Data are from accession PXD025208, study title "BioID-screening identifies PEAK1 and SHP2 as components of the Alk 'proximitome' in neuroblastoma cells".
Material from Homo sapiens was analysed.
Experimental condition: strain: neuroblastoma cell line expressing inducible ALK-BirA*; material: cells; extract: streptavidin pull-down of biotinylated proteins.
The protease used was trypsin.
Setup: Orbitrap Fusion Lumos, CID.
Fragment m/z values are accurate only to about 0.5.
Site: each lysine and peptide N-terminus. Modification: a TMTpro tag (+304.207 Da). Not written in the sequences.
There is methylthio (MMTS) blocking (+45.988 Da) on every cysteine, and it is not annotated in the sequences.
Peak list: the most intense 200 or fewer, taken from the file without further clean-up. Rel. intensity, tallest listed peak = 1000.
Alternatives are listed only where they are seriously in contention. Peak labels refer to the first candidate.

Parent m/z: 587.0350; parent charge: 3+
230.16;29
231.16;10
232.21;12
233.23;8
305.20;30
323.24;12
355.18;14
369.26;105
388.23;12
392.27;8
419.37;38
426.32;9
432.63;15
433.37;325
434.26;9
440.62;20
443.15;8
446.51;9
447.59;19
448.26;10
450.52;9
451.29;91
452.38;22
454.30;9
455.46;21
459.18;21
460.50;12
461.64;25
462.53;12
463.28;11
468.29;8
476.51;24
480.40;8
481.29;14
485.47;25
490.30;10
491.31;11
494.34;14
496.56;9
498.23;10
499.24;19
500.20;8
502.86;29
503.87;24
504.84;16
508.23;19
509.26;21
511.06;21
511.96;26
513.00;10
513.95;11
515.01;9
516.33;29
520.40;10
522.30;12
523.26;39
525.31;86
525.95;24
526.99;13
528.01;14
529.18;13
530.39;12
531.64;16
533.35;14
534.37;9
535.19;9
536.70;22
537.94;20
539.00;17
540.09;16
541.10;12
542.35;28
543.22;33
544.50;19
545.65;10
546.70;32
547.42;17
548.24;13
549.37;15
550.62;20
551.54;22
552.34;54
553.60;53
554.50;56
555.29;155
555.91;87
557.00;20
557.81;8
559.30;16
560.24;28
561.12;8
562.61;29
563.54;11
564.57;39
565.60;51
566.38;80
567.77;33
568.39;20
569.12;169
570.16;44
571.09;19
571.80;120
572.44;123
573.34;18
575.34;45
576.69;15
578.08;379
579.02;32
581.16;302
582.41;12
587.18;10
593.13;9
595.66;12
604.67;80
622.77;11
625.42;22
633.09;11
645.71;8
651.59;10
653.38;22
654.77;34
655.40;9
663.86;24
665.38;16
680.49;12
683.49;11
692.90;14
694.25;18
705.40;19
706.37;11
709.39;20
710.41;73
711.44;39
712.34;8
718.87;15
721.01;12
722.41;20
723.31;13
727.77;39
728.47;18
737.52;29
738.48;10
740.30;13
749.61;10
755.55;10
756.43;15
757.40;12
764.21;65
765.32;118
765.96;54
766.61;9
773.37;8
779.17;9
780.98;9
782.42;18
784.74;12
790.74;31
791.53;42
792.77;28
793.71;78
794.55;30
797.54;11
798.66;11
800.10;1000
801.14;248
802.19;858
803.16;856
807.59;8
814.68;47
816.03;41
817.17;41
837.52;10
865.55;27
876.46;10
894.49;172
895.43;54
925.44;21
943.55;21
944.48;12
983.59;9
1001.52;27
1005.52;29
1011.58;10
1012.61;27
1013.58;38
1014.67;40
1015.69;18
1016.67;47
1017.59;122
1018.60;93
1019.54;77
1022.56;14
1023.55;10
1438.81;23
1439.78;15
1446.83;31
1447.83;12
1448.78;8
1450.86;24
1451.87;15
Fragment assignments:
| m/z | ion |
|---|---|
| 451.29 | y1 +K |
| 552.34 | y2 +T |
| 653.38 | y3 +T |
| 710.41 | y4 +G |
| 894.49 | y6 +PS |
| 511.96 | y7^2+ +Q |
| 737.52 | b1 +K |
| 369.26 | b1^2+ |
| 865.55 | b2 +Q |
| 525.31 | b4^2+ +PS |
| 604.67 | b6^2+ +GT |
| 433.37 | b2^2+ or y1-H2O |
| 581.16 | parent-H2O^3+ |
| 452.38 | y1 isotope |
| 711.44 | y4 isotope |
| 738.48 | b1 isotope |
| 895.43 | y6 isotope |
First choice: KQPSGTTK
Assignment confidence: probable, 95%
Modifications: only the fixed ones | Chemical formula: C59[13C]21H138N14[15N]6O22 | Monoisotopic mass: 1758.0821 Da | Mass error: +0.6 ppm | Intensity explained: 16% | Bonds covered: 6 of 7 | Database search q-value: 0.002 | Protein match: E3 ubiquitin-protein ligase UHRF2 (UHRF2, Q96PU4) | Protein positions: 656-663 | Protein's organism: Homo sapiens | Neutral mass: 1758.083 Da | Residues the ladder does not order: P3-S4